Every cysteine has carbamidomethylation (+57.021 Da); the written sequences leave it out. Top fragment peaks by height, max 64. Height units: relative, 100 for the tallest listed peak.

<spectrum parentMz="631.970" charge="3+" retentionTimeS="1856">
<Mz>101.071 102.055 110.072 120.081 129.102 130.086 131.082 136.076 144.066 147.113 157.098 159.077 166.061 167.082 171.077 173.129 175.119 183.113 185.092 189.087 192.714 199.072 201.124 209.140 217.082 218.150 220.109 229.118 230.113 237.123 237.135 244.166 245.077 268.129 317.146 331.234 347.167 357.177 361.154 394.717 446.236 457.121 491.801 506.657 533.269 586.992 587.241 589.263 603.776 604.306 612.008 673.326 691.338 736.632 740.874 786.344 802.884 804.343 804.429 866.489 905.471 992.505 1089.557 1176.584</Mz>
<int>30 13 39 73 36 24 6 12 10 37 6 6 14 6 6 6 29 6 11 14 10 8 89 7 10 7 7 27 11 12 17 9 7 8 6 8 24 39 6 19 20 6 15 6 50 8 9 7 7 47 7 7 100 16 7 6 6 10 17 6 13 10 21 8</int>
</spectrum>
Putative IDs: {"DIQMTQSPSTLSASVGDR at M+1": "90%"}
Mods: none | Elemental formula: C76H129N23O31S | Explained intensity: 59% | Bonds covered: 14 of 17 | Order not shown by the fragments: D1-I2, M4-T5, G16-D17
Annotated peaks:
m/z 175.119: y1
m/z 347.167: y3
m/z 446.236: y4
m/z 533.269: y5
m/z 604.306: y6
m/z 691.338: y7
m/z 804.429: y8
m/z 905.471: y9
m/z 992.505: y10
m/z 1089.557: y11
m/z 1176.584: y12
m/z 229.118: b2
m/z 357.177: b3
m/z 589.263: b5
m/z 673.326: y7-H2O
m/z 786.344: b7-H2O
m/z 201.124: a2
m/z 129.102: VG-CO internal
m/z 131.082: SA-CO internal
m/z 157.098: VG internal
m/z 159.077: SA internal
m/z 167.082: SP-H2O internal
m/z 171.077: ST-H2O internal
m/z 185.092: SP internal
m/z 189.087: ST internal
m/z 230.113: TQ internal
m/z 317.146: TQS internal
m/z 361.154: QMT internal
m/z 101.071: immonium Q

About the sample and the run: The sample is from Homo sapiens. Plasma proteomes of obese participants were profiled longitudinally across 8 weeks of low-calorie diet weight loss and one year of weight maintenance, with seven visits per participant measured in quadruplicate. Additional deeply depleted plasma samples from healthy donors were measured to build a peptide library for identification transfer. Proteolysis was carried out with trypsin. Fragmentation technique: HCD.